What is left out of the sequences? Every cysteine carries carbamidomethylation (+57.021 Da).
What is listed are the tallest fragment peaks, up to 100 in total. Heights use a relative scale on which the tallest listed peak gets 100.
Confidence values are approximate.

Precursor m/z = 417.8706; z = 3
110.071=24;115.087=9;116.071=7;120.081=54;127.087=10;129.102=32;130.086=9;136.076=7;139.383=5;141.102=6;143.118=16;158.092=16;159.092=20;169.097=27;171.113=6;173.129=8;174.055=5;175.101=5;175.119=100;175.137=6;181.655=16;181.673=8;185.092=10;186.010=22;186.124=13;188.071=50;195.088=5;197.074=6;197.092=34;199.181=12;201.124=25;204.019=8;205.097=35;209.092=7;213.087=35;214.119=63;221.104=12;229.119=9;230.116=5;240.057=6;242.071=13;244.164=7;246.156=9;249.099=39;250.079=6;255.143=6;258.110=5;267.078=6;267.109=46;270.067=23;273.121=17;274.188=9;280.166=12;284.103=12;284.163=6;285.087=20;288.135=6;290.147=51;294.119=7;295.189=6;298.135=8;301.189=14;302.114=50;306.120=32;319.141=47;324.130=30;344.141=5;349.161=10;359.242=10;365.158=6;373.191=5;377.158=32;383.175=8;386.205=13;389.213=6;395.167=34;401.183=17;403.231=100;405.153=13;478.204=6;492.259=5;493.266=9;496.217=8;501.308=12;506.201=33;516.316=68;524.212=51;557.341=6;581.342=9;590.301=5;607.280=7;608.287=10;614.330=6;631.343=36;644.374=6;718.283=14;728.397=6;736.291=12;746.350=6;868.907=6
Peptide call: EHGAEPDLLDR, near certain, 99%
Modified residues: none | Calculated mass: 1250.5891 Da | Error: +0.7 ppm | Matched intensity: 47% | Protein: Adenylosuccinate lyase (purB, I6XWA1) | Species: Mycobacterium tuberculosis
What each peak is: imm. H 110.071, y1-NH3 158.092, y1 175.119, internal PD-CO 185.092, internal HG 195.088, internal DL-CO 201.124, internal PD 213.087, internal DL 229.119, b2-H2O 249.099, internal GAE 258.110, b2 267.109, y2-NH3 273.121, y2 290.147, b3-H2O 306.120, b3 324.130, b4-H2O 377.158, y3-NH3 386.205, b4 395.167, y3 403.231, a5 496.217, b5-H2O 506.201, y4 516.316, b5 524.212, y5 631.343, b7-H2O 718.283, y6 728.397, b7 736.291

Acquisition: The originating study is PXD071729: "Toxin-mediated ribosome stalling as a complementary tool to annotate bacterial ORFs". The sample analysed here came from Mycobacterium tuberculosis H37Rv. The peptides result from digestion with trypsin. The instrument was Orbitrap Eclipse.